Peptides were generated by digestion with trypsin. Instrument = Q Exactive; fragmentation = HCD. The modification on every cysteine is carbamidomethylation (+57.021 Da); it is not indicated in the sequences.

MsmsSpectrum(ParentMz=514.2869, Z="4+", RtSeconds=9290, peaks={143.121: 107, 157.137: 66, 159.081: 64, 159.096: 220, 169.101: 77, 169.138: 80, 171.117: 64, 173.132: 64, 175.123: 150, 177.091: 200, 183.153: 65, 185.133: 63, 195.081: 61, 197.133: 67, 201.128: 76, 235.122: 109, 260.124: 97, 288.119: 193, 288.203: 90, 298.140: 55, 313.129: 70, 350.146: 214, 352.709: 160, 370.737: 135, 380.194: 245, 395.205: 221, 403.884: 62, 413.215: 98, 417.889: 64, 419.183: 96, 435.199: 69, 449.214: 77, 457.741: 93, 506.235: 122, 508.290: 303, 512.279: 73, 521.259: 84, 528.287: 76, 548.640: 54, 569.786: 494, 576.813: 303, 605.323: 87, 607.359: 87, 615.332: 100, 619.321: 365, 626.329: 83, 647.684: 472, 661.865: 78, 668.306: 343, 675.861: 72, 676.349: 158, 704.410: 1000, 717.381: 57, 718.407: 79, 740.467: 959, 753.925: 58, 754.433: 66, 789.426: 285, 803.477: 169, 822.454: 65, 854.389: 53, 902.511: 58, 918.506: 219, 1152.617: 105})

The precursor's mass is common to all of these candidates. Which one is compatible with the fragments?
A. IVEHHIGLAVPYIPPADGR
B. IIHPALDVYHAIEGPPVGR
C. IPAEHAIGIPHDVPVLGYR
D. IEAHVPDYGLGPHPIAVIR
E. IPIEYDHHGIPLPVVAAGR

Answer: C, IPAEHAIGIPHDVPVLGYR. Matching b and y ions: 1 for A, 1 for B, 23 for C, 2 for D and 2 for E.

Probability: 99%
Fragment annotation: y_3 395.205, y_4 508.290, y_5 607.359, y_6 704.410, y_6 2+ 352.709, y_7 803.477, y_8 918.506, y_9 2+ 528.287, y_10 1152.617, y_10 2+ 576.813, y_12 2+ 661.865, y_13 2+ 718.407, y_14 2+ 753.925, y_15 2+ 822.454, y_15 3+ 548.640, y_17 3+ 615.332, y_18 3+ 647.684, b_6 619.321, b_8 789.426, b_9 902.511, b_12 2+ 626.329, b_12 3+ 417.889, b_13 2+ 675.861, internal PAE 298.140, internal PHD 350.146, internal PAEH 435.199, internal PHDV 449.214, internal PAEHA 506.235, y_14 2+ isotope 754.433